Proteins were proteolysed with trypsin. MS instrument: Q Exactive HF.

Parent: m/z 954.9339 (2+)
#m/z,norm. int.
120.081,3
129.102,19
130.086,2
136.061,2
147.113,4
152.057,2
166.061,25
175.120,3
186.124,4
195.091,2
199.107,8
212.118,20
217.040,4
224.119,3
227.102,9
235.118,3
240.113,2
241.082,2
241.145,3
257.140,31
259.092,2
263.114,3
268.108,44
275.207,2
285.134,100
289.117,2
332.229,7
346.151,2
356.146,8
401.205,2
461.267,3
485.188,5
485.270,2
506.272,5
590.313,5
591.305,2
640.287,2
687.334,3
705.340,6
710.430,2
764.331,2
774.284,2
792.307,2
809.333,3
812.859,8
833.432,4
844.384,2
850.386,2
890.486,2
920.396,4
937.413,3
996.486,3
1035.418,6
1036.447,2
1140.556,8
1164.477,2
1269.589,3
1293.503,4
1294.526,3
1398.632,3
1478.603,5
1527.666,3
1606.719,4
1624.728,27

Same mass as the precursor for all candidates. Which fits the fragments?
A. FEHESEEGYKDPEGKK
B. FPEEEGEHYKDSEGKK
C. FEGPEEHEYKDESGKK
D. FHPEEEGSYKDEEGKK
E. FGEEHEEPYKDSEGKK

Answer: D
Matched b and y ion counts: 4 for A, 4 for B, 3 for C, 16 for D and 4 for E.

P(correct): 99%
Marked peaks: 147.113 y1 | 275.207 y2 | 332.229 y3 | 461.267 y4 | 590.313 y5 | 705.340 y6 | 833.432 y7 | 996.486 y8 | 1140.556 y10 | 1269.589 y11 | 1398.632 y12 | 1527.666 y13 | 764.331 y13^2 | 1624.728 y14 | 812.859 y14^2 | 285.134 b2 | 129.102 y1-H2O | 130.086 y1-NH3 | 687.334 y6-H2O | 1606.719 y14-H2O | 809.333 b14-NH3^2 | 257.140 a2 | 186.124 GK internal | 199.107 PE-CO internal | 227.102 PE internal | 235.118 HP internal | 241.082 EE-H2O internal | 259.092 EE internal | 356.146 PEE internal | 485.188 PEEE internal | 120.081 imm. F